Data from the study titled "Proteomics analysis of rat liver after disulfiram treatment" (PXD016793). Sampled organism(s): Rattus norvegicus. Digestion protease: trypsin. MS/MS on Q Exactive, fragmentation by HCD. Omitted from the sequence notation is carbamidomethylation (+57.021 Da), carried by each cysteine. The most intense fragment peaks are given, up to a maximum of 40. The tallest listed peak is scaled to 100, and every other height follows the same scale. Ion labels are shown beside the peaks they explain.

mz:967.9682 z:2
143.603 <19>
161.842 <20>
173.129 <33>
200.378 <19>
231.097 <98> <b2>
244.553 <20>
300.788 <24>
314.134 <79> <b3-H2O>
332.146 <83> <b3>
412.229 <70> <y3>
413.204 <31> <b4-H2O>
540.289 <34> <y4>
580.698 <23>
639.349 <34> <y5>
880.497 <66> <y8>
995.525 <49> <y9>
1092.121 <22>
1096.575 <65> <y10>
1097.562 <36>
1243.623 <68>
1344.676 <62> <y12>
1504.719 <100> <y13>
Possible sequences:
1. TETVCTFTDGALVQHQK, probability 0.99
PTMs: only the fixed ones | Elemental formula: C82H131N23O29S | Precursor mass error: +0.8 ppm | Cleavages seen: 10 of 16 | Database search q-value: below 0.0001 | Residues the ladder does not order: T1-E2, T6-F7, G10-L12, H15-K17